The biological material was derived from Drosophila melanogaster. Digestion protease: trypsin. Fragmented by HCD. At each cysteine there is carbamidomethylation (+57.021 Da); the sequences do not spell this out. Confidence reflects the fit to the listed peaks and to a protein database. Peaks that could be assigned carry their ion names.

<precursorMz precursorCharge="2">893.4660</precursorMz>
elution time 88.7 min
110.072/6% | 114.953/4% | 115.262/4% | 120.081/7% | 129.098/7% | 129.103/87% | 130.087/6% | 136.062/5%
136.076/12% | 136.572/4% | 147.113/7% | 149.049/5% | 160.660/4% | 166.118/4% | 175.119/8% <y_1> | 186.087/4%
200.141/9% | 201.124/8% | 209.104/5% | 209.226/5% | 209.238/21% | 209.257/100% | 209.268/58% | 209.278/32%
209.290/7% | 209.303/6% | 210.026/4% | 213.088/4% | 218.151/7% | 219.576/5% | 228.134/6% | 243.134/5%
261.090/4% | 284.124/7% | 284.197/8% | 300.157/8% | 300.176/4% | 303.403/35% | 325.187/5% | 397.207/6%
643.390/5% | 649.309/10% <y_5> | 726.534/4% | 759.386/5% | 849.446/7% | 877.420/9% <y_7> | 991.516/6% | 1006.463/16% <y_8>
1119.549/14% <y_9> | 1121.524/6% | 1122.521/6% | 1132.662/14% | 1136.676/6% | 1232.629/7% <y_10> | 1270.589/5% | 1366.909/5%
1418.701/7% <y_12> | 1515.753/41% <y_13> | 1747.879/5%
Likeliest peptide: AAKPGELIEIDCNTVR
Posterior probability: 0.99
Modified residues: only the fixed ones; Formula: C75H128N22O26S; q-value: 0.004; Taxon: Drosophila melanogaster; Specificity: one end was not made by the enzyme; Stretches of unproven order: A1-K3, G5-E6, I10-D11, C12-V15